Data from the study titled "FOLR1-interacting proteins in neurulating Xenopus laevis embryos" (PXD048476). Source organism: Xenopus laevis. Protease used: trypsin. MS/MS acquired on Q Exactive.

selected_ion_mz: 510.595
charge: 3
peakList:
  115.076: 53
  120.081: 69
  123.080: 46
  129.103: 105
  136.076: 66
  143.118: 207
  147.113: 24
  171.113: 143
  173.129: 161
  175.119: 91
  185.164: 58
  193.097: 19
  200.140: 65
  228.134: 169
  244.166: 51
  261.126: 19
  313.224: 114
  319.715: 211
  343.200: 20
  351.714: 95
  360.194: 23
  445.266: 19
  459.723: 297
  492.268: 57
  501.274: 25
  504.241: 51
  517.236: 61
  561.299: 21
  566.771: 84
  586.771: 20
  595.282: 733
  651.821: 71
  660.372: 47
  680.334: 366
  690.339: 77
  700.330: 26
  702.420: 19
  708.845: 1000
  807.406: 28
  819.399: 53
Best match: LGGIGVDNTEENRR, 99%
Chemical formula: C61H104N22O24
Intensity explained: 69%
Cleavages seen: 9 of 13
Measured neutral mass: 1528.763 Da
Residues the ladder does not order: N8-E11, N12-R13
Assignments: a2 = 143.118, b2 = 171.113, y1 = 175.119, a3 = 200.140, b3 = 228.134, y3 = 445.266, y7++ = 459.723, y8++ = 517.236, y9++ = 566.771, y10-NH3++ = 586.771, y10++ = 595.282, y11++ = 651.821, y12++ = 680.334, y13-NH3++ = 700.330, y13++ = 708.845